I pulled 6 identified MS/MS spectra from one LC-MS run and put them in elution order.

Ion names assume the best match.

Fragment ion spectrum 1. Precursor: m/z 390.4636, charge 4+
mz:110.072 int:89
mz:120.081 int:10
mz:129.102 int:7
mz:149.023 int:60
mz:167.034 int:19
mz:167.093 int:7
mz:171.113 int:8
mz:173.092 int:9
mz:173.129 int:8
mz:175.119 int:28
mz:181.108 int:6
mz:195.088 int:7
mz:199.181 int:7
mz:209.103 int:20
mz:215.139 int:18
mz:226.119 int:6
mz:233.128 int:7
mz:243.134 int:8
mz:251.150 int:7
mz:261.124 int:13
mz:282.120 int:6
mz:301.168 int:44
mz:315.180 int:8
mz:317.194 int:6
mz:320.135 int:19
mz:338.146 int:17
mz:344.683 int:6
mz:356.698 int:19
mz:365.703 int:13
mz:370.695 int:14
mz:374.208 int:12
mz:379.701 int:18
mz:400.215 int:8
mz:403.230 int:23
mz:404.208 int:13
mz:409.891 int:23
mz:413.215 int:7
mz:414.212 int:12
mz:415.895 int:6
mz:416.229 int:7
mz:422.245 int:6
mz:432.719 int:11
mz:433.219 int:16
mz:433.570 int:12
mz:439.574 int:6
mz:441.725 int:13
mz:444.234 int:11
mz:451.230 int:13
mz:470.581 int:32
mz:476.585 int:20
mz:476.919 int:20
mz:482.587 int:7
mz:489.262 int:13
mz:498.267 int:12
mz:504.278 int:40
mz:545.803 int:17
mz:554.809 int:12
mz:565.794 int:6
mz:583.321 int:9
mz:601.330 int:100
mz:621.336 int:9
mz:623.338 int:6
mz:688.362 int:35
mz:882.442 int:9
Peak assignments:
y1+ +R	175.12
y3+ +VE	403.23
y4+ +T	504.28
y5+ +P	601.33
y5++	301.17
y6+ +S	688.36
y6++	344.68
y7++ +H	413.22
y8+ +G	882.44
y8++	441.73
y9++ +I	498.27
y10++ +L	554.81
y11++ +H	623.34
y11+++	415.90
y12+++ +A	439.57
y13+++ +E	482.59
b2+ +LE	243.13
b4+ +AH	451.23
b4++	226.12
y5-H2O+	583.32
y7-H2O++	404.21
y8-H2O++	432.72
y9-H2O++	489.26
y10-H2O++	545.80
b4-H2O+	433.22
a2+	215.14
internal GH-CO	167.09
internal IG	171.11
internal AH-CO	181.11
internal GH	195.09
internal AH	209.10
internal HL	251.15
internal GHS	282.12
internal EAH-H2O	320.14
internal EAH	338.15
immonium H	110.07
y11+++ M+1	416.23
Best hit: LEAHLIGHSPTVER
Assignment confidence: 99%
Theoretical neutral mass: 1557.8263 Da; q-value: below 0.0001

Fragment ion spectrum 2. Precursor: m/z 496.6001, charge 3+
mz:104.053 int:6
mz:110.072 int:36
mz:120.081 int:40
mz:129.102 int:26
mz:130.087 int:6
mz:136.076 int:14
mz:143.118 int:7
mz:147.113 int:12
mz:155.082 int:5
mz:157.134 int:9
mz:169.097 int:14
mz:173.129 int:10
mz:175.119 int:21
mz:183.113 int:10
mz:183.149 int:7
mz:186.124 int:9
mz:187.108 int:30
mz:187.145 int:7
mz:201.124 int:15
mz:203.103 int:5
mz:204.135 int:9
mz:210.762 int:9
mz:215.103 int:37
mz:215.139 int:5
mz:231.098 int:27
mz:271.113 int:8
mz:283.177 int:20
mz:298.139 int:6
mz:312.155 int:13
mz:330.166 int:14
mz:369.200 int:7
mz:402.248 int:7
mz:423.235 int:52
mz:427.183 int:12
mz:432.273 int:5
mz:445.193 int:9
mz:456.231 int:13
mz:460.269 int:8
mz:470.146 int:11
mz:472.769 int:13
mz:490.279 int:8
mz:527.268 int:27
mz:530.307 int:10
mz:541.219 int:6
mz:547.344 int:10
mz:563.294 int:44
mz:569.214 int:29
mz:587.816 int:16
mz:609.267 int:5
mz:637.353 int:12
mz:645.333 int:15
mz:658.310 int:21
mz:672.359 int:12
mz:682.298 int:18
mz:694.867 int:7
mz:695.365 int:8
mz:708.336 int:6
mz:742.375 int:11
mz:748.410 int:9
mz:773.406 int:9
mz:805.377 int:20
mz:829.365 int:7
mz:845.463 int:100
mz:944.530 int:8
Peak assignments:
y1+ +R	175.12
y5+	563.29
y7+ +GK	748.41
y8+ +P	845.46
y8++	423.24
y9+ +V	944.53
y9++	472.77
y11++ +TE	587.82
y12++ +V	637.35
y13++ +D	694.87
b2+ +VD	215.10
a2+	187.11
internal PGK	283.18
internal VTE-H2O	312.16
internal VTE	330.17
internal DVTE	445.19
immonium Y	136.08
y13++ M+1	695.37
Best hit: VDVTEVPGKPGAYR
Assignment confidence: 99%
Theoretical neutral mass: 1486.7780 Da; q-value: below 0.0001
Likely also present: HGC[+57.0215]DVIFMASHGR, 3+, precursor 496.23. Ions: y3+ 369.20, y4+ 456.23, b4+ 470.15, y5+ 527.27, b5+ 569.21, y6+ 658.31, b6+ 682.30, y7+ 805.38, b7+ 829.37

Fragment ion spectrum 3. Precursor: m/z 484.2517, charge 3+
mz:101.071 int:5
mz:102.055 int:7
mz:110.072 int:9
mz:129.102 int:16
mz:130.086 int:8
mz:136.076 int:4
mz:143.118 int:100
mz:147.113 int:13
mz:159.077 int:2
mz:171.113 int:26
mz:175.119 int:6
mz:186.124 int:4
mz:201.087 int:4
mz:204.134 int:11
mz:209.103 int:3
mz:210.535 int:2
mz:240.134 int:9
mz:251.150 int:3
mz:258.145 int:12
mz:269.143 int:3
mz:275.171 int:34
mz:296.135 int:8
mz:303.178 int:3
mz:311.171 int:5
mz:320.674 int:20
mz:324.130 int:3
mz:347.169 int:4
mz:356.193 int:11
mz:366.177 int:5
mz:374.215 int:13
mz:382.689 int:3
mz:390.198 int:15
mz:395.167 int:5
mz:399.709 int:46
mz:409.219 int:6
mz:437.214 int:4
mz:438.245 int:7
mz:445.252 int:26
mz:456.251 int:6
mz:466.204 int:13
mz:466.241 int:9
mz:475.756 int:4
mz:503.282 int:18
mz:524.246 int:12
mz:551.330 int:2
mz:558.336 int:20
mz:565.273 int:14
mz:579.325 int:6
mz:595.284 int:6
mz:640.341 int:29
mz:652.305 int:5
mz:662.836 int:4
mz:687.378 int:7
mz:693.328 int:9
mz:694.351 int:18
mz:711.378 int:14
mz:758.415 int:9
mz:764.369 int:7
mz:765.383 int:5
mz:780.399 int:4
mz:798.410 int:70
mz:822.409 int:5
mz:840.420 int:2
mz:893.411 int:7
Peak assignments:
y1+ +R	175.12
y2+ +Q	303.18
y3+ +A	374.22
y4+ +A	445.25
y5+ +L	558.34
y6+ +E	687.38
y7+ +A	758.42
b3+ +DAH	324.13
b4+ +A	395.17
b5+ +A	466.20
b6+ +V	565.27
b7+ +Q	693.33
b7++	347.17
b8+ +A	764.37
b8++	382.69
b9+ +E	893.41
a2+	159.08
a3+	296.14
immonium Q	101.07
immonium E	102.06
immonium H	110.07
Best hit: DAHAAVQAELAAQR
Assignment confidence: 99%
Theoretical neutral mass: 1449.7324 Da; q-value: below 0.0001

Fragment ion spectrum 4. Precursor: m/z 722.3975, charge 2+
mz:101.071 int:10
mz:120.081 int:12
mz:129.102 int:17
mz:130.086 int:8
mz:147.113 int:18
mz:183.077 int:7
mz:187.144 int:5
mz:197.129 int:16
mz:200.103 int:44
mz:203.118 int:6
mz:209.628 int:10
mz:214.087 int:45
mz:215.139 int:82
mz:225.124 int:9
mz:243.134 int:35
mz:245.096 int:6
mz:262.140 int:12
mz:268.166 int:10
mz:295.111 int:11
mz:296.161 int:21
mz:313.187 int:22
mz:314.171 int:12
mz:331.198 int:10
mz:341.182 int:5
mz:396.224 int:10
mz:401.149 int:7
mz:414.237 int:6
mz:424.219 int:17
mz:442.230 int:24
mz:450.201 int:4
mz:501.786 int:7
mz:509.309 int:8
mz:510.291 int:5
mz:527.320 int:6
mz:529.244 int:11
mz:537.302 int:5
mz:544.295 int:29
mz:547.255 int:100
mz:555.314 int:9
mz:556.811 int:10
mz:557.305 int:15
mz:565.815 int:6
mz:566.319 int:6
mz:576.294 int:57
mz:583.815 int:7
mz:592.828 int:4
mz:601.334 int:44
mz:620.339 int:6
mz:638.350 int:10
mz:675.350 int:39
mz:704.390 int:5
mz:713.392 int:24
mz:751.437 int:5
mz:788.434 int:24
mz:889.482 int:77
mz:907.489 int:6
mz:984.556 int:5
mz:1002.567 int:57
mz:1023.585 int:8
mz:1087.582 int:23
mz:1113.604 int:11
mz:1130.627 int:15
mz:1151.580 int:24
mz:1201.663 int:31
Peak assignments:
y1+ +K	147.11
y2+ +D	262.14
y4+ +GM	450.20
y5+ +P	547.26
y6+ +K	675.35
y7+ +I	788.43
y8+ +T	889.48
y9+ +L	1002.57
y9++	501.79
y10+ +Q	1130.63
y10++	565.82
y11+ +A	1201.66
y11++	601.33
b2+ +EI	243.13
b3+ +A	314.17
b4+ +Q	442.23
b5+ +L	555.31
y1-H2O+	129.10
y1-NH3+	130.09
y5-H2O+	529.24
y9-H2O+	984.56
y10-NH3+	1113.60
y10-H2O++	556.81
y10-NH3++	557.31
b2-H2O+	225.12
b3-H2O+	296.16
b4-H2O+	424.22
b5-H2O+	537.30
b6-H2O+	638.35
b7-H2O+	751.44
a2+	215.14
a4+	414.24
a5+	527.32
precursor-H2O++	713.39
internal AQ	200.10
internal IAQ	313.19
internal PGMD	401.15
immonium Q	101.07
y10++ M+1	566.32
Best hit: EIAQLTIKPGMDK
Assignment confidence: 95%
Theoretical neutral mass: 1442.7803 Da; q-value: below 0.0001

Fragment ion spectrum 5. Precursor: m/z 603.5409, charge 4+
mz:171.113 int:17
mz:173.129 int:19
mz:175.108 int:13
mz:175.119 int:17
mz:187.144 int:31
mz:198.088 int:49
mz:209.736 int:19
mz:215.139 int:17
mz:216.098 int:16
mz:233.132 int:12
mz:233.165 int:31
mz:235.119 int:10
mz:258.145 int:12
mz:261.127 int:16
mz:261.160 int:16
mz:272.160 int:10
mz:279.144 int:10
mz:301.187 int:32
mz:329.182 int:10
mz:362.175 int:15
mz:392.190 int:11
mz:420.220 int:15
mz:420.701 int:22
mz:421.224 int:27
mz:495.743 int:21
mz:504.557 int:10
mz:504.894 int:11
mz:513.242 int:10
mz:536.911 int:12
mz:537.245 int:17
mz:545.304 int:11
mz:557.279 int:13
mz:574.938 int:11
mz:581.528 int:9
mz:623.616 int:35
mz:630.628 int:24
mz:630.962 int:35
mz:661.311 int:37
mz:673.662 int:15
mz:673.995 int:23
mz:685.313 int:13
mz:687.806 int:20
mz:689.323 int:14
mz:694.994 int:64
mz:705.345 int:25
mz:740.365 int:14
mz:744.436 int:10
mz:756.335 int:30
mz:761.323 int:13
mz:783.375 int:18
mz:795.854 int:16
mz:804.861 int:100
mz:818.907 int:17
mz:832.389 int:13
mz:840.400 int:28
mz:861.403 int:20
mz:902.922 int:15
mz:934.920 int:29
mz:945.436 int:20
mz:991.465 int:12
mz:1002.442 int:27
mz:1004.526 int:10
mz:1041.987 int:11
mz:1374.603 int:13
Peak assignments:
y1+ +R	175.12
y4+ +SSA	420.22
y5+ +H	557.28
y5++	279.14
y7+ +PE	783.38
y7++	392.19
y8+ +G	840.40
y8++	420.70
y10++ +GQ	513.24
y13+ +GYE	1374.60
y13++	687.81
y14++ +H	756.34
y14+++	504.56
y15++ +P	804.86
y15+++	536.91
y16++ +L	861.40
y17++ +M[+15.9949]	934.92
y17+++	623.62
y18++ +L	991.47
y18+++	661.31
y19++ +T	1041.99
y19+++	694.99
b3+ +ASG	216.10
b4+ +L	329.18
y15-H2O++	795.85
y17-CH4SO++	902.92
b3-H2O+	198.09
a4+	301.19
internal GL	171.11
internal LT-CO	187.14
internal LT	215.14
internal LM[+15.9949]-CO	233.13
internal PH	235.12
internal SGL	258.15
internal LM[+15.9949]	261.13
internal GLT	272.16
internal TLM[+15.9949]	362.18
y14+++ M+1	504.89
y15+++ M+1	537.25
Best hit: ASGLTLM[+15.9949]LPHGYEGQGPEHSSAR
Assignment confidence: 99%
Theoretical neutral mass: 2410.1336 Da; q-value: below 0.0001

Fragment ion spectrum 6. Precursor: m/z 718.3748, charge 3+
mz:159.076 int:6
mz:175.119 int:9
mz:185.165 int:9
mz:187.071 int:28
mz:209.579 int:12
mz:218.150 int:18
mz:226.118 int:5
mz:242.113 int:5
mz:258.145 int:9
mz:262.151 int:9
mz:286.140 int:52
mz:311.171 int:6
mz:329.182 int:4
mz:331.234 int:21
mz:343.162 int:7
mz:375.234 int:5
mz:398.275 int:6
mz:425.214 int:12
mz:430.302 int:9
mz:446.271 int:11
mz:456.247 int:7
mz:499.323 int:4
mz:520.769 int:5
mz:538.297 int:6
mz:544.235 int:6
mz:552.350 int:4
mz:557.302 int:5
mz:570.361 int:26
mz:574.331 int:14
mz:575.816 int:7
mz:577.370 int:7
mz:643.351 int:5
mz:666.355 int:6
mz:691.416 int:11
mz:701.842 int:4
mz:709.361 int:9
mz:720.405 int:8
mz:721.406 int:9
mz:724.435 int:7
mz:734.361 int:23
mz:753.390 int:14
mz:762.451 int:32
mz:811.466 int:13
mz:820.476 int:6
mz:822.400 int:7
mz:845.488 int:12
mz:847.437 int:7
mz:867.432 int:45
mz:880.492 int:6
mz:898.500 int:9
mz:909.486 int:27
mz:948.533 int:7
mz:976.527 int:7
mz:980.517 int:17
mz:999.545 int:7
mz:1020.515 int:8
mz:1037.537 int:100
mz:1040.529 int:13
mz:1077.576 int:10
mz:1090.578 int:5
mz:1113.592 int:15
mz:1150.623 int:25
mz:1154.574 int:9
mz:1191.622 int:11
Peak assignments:
y2+ +AK	218.15
y3+ +L	331.23
y4+ +V	430.30
y5+ +F	577.37
y6+ +N	691.42
y7+ +A	762.45
y8+ +M[+15.9949]	909.49
y9+ +M	1040.53
y9++	520.77
y10+ +N	1154.57
b4+	398.28
b5+ +T	499.32
b6+ +A	570.36
b8+ +PG	724.44
b9+ +S	811.47
b10+ +S	898.50
b11+ +T	999.55
b12+ +N	1113.59
b12++	557.30
y8-CH4SO+	845.49
y9-CH4SO+	976.53
y10-CH4SO+	1090.58
y11-CH4SO+	1191.62
b6-H2O+	552.35
b10-H2O+	880.49
internal APG	226.12
internal PGS	242.11
internal GVT	258.15
internal GVTA	329.18
internal PGSSTN	544.24
Best hit: KIGVTAPGSSTNMM[+15.9949]ANFVLAK
Assignment confidence: 98%
Theoretical neutral mass: 2152.1020 Da; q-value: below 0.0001
Likely also present: GEVIGINSQIYSR, 2+, precursor 718.38. Ions: y1+ 175.12, b2+ 187.07, y2+ 262.15, b3+ 286.14, y3+ 425.21, b5+ 456.25, y4+ 538.30, y5+ 666.36, y6+ 753.39, y7+ 867.43, y8+ 980.52, y9+ 1037.54, y10+ 1150.62

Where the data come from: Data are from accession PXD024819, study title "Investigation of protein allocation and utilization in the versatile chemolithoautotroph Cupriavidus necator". Sample origin: Cupriavidus necator H16. The study asks how the chemolithoautotroph Cupriavidus necator H16 allocates its proteome across growth conditions. Cells were grown in chemostats limited by fructose, formate, succinate or ammonium, with the dilution (growth) rate raised stepwise from 0.05 to 0.25 per hour. Steady-state proteomes were quantified label-free and used to constrain a resource balance analysis model. Experimental condition: strain: H16 (DSM 428); genome: GCA_000009285.2; material: whole cells; setting: chemostat steady state; medium: minimal medium, ammonium limitation (fructose carbon source); dilution rate: 0.20 per hour. Proteins were proteolysed with trypsin. Acquisition: HCD on Q Exactive HF.